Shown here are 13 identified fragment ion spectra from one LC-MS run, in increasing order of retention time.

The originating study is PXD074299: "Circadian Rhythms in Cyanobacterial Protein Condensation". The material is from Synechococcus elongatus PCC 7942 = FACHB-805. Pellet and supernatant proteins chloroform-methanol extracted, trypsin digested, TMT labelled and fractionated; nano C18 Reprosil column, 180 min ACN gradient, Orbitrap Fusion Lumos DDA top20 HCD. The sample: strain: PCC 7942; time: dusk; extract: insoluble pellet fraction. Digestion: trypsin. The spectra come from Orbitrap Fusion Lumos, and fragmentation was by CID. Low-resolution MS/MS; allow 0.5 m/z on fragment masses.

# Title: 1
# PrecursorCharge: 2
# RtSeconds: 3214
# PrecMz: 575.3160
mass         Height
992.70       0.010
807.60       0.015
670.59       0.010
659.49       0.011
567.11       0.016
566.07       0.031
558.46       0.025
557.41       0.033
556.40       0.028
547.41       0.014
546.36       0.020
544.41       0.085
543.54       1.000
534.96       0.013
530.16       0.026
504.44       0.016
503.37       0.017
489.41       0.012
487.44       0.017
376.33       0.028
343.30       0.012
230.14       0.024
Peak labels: 670.59 is b4
Peptide: (+229.16)-LQQAM(+15.99)ASR (good)
Molecular formula: C44[13C]4H85N14[15N]O15S
Matched intensity: 1%
Bond coverage: 1 of 7
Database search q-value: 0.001
Neutral mass: 1148.617 Da
Order not shown by the fragments: L1-A4, M5-R8

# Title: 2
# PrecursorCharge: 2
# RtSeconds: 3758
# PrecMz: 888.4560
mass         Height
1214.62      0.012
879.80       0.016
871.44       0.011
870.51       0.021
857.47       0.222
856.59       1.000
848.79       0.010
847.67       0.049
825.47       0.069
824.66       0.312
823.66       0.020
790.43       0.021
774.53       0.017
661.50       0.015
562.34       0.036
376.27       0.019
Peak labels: 376.27 is y1, 562.34 is y3, 661.50 is y4, 847.67 is y6, 1214.62 is b10, 848.79 is y6+i
Peptide: (+229.16)-FM(+15.99)GGSM(+15.99)GSVVGEK(+229.16) (good)
Molecular formula: C70[13C]8H128N16[15N]2O24S2
Matched intensity: 8%
Bond coverage: 4 of 12
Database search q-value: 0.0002
Neutral mass: 1774.897 Da
Order not shown by the fragments: F1-G7, S8-V9, G11-E12

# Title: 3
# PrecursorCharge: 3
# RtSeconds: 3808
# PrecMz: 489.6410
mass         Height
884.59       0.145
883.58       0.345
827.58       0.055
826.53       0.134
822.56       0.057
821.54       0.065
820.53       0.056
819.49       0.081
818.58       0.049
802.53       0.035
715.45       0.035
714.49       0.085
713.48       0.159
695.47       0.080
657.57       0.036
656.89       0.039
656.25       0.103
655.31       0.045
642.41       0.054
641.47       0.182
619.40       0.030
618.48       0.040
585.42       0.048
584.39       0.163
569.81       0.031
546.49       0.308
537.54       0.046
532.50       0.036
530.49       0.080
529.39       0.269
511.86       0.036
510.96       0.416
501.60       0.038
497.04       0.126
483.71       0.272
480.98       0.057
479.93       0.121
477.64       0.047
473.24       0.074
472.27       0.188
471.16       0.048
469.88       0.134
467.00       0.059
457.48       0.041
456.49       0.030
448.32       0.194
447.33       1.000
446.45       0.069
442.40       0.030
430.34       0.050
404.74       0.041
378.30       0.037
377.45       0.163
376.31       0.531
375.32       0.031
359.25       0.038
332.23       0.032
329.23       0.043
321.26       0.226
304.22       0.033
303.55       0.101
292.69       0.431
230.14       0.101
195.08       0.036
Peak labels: 376.31 is y1, 447.33 is y2, 584.39 is y3, 292.69 is y3²⁺, 641.47 is y4, 321.26 is y4²⁺, 469.88 is y7²⁺, 329.23 is b1, 529.39 is b3, 713.48 is b5, 826.53 is b6, 883.58 is b7, 442.40 is b7²⁺, 510.96 is b8²⁺, 546.49 is b9²⁺, 359.25 is y1-NH3, 695.47 is b5-H2O, 483.71 is prec-H2O³⁺, 377.45 is y1+i, 448.32 is y2+i, 530.49 is b3+i, 585.42 is y3+i, 642.41 is y4+i, 714.49 is b5+i, 827.58 is b6+i, 884.59 is b7+i
Peptide: (+229.16)-VTVPSLGHAK(+229.16) (firm)
Molecular formula: C61[13C]8H117N15[15N]2O17
Matched intensity: 72%
Bond coverage: 7 of 9
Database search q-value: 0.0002
Neutral mass: 1465.901 Da
Order not shown by the fragments: T2-V3, P4-S5

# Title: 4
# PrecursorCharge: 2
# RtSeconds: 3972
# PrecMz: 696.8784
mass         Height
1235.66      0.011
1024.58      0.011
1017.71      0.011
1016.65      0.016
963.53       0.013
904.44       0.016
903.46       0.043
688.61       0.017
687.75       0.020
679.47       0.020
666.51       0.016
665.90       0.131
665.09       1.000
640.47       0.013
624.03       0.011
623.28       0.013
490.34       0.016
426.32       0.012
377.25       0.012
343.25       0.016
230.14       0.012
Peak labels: 903.46 is y8, 377.25 is b1, 490.34 is b2, 963.53 is b6, 904.44 is y8+i
Peptide: (+229.16)-M(+15.99)LPTFQPSAR (good)
Molecular formula: C59[13C]4H102N15[15N]O17S
Matched intensity: 7%
Bond coverage: 3 of 9
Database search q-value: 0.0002
Neutral mass: 1391.742 Da
Order not shown by the fragments: P3-Q6, P7-R10

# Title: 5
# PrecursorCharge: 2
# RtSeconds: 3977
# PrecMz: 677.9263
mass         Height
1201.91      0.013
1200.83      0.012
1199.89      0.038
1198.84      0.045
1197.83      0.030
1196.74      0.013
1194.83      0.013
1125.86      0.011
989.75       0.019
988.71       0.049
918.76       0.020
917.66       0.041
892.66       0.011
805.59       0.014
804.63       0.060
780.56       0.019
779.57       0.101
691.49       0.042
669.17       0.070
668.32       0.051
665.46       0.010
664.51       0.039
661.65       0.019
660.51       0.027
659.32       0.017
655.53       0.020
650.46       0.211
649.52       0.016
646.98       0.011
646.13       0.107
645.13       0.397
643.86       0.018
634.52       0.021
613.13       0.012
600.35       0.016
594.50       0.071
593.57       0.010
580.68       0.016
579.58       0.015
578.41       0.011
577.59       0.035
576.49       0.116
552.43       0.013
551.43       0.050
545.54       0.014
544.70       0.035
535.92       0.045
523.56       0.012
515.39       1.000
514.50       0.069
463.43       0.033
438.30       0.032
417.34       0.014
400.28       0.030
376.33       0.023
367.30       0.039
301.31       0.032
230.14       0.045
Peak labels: 376.33 is y1, 463.43 is y2, 576.49 is y3, 691.49 is y4, 804.63 is y5, 917.66 is y6, 988.71 is y7, 367.30 is b1, 438.30 is b2, 551.43 is b3, 664.51 is b4, 779.57 is b5, 892.66 is b6, 669.17 is prec-H2O²⁺, 552.43 is b3+i, 577.59 is y3+i, 665.46 is b4+i, 780.56 is b5+i, 805.59 is y5+i, 918.76 is y6+i, 989.75 is y7+i
Peptide: (+229.16)-HAILDLSK(+229.16) (firm)
Molecular formula: C56[13C]8H109N13[15N]2O16
Matched intensity: 25%
Bond coverage: 7 of 7
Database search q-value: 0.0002
Neutral mass: 1353.838 Da
Order not shown by the fragments: none

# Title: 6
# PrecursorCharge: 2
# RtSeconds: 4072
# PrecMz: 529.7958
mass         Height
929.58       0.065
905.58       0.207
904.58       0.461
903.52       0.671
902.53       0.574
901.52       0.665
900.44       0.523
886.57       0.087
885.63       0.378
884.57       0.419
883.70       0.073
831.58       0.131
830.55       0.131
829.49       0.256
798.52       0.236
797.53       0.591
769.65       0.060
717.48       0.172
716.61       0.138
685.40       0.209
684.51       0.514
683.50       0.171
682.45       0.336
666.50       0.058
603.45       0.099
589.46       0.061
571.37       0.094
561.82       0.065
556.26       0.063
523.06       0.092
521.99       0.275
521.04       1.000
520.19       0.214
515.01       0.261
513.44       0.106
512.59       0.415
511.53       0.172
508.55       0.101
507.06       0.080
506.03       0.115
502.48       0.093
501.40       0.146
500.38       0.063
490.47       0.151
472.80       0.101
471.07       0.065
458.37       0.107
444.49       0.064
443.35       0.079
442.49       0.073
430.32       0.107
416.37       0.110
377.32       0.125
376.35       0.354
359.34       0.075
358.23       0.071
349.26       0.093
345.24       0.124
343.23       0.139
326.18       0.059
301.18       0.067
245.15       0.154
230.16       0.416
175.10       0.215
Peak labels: 175.10 is y1, 682.45 is y6, 377.32 is b1, 684.51 is b4, 797.53 is b5, 884.57 is b6, 358.23 is y3-NH3, 416.37 is b2-H2O, 666.50 is b4-H2O, 349.26 is a1, 521.04 is prec-H2O²⁺, 683.50 is y6+i, 685.40 is b4+i, 798.52 is b5+i
Peptide: (+229.16)-FGSYLSR (good)
Molecular formula: C46[13C]4H76N11[15N]O13
Matched intensity: 31%
Bond coverage: 4 of 6
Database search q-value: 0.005
Neutral mass: 1057.577 Da
Order not shown by the fragments: G2-Y4

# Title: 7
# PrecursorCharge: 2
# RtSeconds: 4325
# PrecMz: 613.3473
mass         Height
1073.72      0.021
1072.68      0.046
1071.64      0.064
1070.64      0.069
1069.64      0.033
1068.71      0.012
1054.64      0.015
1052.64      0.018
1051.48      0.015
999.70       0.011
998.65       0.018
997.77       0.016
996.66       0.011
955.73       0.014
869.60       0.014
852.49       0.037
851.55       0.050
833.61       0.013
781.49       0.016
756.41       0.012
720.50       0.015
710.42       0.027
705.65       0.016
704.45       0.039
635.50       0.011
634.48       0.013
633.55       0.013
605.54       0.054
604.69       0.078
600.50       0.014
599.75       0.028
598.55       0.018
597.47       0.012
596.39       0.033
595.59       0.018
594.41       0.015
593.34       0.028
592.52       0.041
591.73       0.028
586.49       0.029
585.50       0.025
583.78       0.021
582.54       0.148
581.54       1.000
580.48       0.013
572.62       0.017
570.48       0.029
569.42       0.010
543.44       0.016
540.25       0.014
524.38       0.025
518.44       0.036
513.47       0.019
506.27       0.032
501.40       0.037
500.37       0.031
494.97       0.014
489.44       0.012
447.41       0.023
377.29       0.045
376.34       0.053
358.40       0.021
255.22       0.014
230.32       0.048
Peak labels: 506.27 is y4, 376.34 is y3-NH3
Peptide: (+229.16)-TM(+15.99)LEIFAR (good)
Molecular formula: C52[13C]4H93N12[15N]O15S
Matched intensity: 3%
Bond coverage: 1 of 7
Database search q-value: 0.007
Neutral mass: 1224.680 Da
Order not shown by the fragments: T1-E4, I5-R8

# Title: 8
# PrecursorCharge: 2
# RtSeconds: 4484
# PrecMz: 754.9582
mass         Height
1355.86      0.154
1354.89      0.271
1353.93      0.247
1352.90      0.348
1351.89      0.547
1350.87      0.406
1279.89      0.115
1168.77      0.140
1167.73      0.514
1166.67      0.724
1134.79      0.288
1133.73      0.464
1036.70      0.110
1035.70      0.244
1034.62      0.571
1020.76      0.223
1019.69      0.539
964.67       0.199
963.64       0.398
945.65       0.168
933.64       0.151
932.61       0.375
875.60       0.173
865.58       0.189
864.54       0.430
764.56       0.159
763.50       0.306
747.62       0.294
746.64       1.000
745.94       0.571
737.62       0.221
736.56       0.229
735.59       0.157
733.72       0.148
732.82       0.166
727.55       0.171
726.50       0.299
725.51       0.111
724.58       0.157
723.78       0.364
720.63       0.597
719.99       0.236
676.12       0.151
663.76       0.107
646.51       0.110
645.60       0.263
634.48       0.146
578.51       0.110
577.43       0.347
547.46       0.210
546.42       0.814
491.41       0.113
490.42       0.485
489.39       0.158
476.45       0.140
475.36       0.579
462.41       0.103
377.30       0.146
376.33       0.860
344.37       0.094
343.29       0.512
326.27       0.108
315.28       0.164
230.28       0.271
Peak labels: 376.33 is y1, 475.36 is y2, 546.42 is y3, 645.60 is y4, 875.60 is y6, 932.61 is y7, 1019.69 is y8, 1166.67 is y9, 343.29 is b1, 490.42 is b2, 577.43 is b3, 634.48 is b4, 763.50 is b5, 864.54 is b6, 963.64 is b7, 1034.62 is b8, 1133.73 is b9, 945.65 is b7-H2O, 315.28 is a1, 462.41 is a2, 745.94 is prec-H2O²⁺, 377.30 is y1+i, 476.45 is y2+i, 491.41 is b2+i, 547.46 is y3+i, 578.51 is b3+i, 646.51 is y4+i, 764.56 is b5+i, 865.58 is b6+i, 933.64 is y7+i, 964.67 is b7+i, 1020.76 is y8+i, 1035.70 is b8+i, 1134.79 is b9+i, 1167.73 is y9+i
Peptide: (+229.16)-LFSGETVAVK(+229.16) (firm)
Molecular formula: C64[13C]8H119N13[15N]2O19
Matched intensity: 62%
Bond coverage: 9 of 9
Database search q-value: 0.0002
Neutral mass: 1507.902 Da
Order not shown by the fragments: none

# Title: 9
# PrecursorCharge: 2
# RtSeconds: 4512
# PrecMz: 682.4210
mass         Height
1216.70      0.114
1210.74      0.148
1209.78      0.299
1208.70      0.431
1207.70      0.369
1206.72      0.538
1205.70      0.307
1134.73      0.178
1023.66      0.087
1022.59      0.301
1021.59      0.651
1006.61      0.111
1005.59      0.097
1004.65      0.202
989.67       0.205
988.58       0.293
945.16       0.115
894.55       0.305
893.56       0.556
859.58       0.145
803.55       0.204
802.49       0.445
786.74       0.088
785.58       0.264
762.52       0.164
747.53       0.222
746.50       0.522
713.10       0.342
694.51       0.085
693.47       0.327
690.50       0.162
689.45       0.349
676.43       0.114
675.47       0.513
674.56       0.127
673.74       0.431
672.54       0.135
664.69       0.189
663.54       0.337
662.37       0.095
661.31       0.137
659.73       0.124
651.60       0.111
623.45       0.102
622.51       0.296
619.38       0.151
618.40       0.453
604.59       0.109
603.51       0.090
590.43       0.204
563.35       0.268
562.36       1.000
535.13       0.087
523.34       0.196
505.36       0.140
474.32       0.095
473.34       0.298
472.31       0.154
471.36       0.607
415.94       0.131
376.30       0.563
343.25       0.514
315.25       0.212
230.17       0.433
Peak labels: 376.30 is y1, 505.36 is y2, 562.36 is y3, 675.47 is y4, 746.50 is y5, 893.56 is y6, 1021.59 is y7, 343.25 is b1, 471.36 is b2, 618.40 is b3, 689.45 is b4, 802.49 is b5, 859.58 is b6, 988.58 is b7, 785.58 is b5-NH3, 315.25 is a1, 590.43 is a3, 673.74 is prec-H2O²⁺, 472.31 is b2+i, 563.35 is y3+i, 619.38 is b3+i, 676.43 is y4+i, 690.50 is b4+i, 747.53 is y5+i, 786.74 is b5-NH3+i, 803.55 is b5+i, 894.55 is y6+i, 989.67 is b7+i, 1022.59 is y7+i
Peptide: (+229.16)-IQFAIGEK(+229.16) (firm)
Molecular formula: C58[13C]8H108N12[15N]2O16
Matched intensity: 59%
Bond coverage: 7 of 7
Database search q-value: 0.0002
Neutral mass: 1362.827 Da
Order not shown by the fragments: none

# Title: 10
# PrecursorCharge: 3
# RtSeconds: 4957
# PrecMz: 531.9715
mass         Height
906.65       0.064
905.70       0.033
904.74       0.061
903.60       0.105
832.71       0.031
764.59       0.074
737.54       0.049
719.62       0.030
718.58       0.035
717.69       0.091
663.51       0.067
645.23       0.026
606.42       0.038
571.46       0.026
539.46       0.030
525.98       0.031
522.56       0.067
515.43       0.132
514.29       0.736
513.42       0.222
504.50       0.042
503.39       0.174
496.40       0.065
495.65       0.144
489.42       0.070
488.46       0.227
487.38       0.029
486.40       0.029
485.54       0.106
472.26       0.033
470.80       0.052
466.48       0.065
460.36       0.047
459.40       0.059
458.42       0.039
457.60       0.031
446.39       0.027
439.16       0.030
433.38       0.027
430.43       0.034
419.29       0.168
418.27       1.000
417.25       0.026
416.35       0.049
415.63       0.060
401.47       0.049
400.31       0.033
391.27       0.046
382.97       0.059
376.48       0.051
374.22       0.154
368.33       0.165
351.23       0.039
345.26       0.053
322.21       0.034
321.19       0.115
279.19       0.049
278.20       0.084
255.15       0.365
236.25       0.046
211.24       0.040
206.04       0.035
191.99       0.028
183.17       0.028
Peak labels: 459.40 is y4, 606.42 is y5, 663.51 is y6, 764.59 is y7, 382.97 is y7²⁺, 717.69 is b4, 718.58 is b4+i
Peptide: (+229.16)-LVQFITGM(+15.99)GNIR (good)
Molecular formula: C68[13C]4H121N18[15N]O19S
Matched intensity: 7%
Bond coverage: 5 of 11
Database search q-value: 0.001
Neutral mass: 1592.893 Da
Order not shown by the fragments: L1-F4, G9-R12

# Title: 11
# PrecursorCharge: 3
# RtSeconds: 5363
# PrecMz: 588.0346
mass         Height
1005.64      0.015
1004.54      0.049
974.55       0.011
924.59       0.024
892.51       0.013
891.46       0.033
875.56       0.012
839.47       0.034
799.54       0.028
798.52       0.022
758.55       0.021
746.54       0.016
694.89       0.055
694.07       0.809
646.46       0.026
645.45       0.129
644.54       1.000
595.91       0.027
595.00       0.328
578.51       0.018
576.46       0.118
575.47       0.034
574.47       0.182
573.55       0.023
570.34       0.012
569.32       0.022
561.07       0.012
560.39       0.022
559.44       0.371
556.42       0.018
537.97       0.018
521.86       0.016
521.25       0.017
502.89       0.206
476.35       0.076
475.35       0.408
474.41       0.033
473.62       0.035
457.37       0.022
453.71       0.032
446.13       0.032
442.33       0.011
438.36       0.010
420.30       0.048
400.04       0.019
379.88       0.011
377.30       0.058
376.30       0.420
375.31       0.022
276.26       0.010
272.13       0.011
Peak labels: 376.30 is y1, 475.35 is y2, 574.47 is y3, 645.45 is y4, 758.55 is y5, 891.46 is b7, 1004.54 is b8, 502.89 is b8²⁺, 559.44 is b9²⁺, 595.00 is b10²⁺, 644.54 is b11²⁺, 694.07 is b12²⁺, 457.37 is y2-H2O, 377.30 is y1+i, 476.35 is y2+i, 575.47 is y3+i, 646.46 is y4+i, 892.51 is b7+i, 1005.64 is b8+i
Peptide: (+229.16)-YAGVGDVIIAVVK(+229.16) (firm)
Molecular formula: C77[13C]8H142N16[15N]2O21
Matched intensity: 84%
Bond coverage: 6 of 12
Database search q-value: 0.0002
Neutral mass: 1761.082 Da
Order not shown by the fragments: Y1-V7

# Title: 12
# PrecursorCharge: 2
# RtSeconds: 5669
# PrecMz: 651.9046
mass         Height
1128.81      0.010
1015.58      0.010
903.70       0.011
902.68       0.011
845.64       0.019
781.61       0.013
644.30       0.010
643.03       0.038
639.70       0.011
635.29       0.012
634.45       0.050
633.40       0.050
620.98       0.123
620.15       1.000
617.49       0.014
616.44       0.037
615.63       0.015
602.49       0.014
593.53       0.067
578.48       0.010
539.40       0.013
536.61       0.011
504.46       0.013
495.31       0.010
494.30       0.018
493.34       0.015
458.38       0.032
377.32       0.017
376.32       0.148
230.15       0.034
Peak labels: 458.38 is y4, 230.15 is y4²⁺, 643.03 is prec-H2O²⁺
Peptide: (+229.16)-LM(+15.99)ILEGLLR (good)
Molecular formula: C56[13C]4H108N13[15N]O15S
Matched intensity: 6%
Bond coverage: 1 of 8
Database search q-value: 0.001
Neutral mass: 1301.795 Da
Order not shown by the fragments: L1-E5, G6-R9

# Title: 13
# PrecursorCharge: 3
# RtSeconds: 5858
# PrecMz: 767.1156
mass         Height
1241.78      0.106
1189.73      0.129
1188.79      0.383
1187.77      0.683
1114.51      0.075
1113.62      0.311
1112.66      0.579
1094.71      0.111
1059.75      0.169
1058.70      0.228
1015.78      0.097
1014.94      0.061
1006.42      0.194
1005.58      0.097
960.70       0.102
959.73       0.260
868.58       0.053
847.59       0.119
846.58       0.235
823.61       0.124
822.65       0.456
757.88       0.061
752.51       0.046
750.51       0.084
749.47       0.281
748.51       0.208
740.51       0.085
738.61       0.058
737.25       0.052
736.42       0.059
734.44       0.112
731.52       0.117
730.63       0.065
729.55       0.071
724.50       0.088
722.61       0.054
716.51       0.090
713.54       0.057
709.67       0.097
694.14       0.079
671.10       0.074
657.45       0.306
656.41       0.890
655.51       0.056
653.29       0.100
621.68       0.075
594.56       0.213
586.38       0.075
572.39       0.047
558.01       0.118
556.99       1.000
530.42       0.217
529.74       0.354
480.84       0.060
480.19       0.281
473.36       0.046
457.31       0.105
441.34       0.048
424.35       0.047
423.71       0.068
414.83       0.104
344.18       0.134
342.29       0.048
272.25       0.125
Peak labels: 272.25 is y2, 656.41 is y6, 868.58 is y8, 1112.66 is y10, 556.99 is y10²⁺, 1241.78 is y11, 671.10 is y12²⁺, 846.58 is b6, 959.73 is b7, 1058.70 is b8, 1187.77 is b9, 594.56 is b9²⁺, 716.51 is b11²⁺, 822.65 is b13²⁺, 752.51 is y7-NH3, 729.55 is b5-H2O, 1005.58 is b17-H2O²⁺, 657.45 is y6+i, 847.59 is b6+i, 960.70 is b7+i, 1059.75 is b8+i, 1113.62 is y10+i, 1188.79 is b9+i
Peptide: (+229.16)-LGVFTVLVEPM(+15.99)VLPSSLPR (good)
Molecular formula: C104[13C]4H180N23[15N]O28S
Matched intensity: 60%
Bond coverage: 7 of 18
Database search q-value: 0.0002
Neutral mass: 2298.325 Da
Order not shown by the fragments: L1-V6, P10-M11, V12-L13, P14-L17, P18-R19